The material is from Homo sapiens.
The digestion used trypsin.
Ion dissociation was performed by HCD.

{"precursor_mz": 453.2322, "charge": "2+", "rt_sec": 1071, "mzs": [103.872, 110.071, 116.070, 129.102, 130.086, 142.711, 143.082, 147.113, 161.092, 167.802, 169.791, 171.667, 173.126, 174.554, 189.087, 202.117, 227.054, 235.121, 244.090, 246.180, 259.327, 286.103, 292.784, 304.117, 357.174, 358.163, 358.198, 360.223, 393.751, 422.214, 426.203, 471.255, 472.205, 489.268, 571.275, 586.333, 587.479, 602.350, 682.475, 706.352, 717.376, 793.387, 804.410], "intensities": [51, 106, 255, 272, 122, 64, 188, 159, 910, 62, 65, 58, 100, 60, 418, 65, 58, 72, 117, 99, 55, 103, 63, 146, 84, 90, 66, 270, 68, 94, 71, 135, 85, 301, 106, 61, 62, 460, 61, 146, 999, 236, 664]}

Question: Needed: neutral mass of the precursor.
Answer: 904.450 Da; that is (m/z − 1.00728) times 2.

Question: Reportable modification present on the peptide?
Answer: Yes, the peptide has deamidation on N3.

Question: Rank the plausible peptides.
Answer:
1. TSN[+0.9840]LENVK - 0.99

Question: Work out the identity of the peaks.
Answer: {"y1-H2O+": 129.10, "y1-NH3+": 130.09, "y1+": 147.11, "a2+": 161.09, "b2+": 189.09, "int(EN)": 244.09, "y2+": 246.18, "b3-H2O+": 286.10, "b3+": 304.12, "int(LEN)": 357.17, "int(N[+0.9840]LE)": 358.16, "y3+": 360.22, "y4-H2O+": 471.26, "int(N[+0.9840]LEN)": 472.21, "y4+": 489.27, "y5+": 602.35, "y6+": 717.38, "y7+": 804.41}

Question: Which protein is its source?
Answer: Histamine N-methyltransferase (HNMT, P50135), residues 105 to 112.

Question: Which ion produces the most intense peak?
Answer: m/z 717.376 represents y6+, namely the last 6 residues (NLENVK), charge 1+.

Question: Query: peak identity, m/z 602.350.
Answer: The identity of the m/z 602.350 peak is y5+: the last 5 residues (LENVK), charge 1+.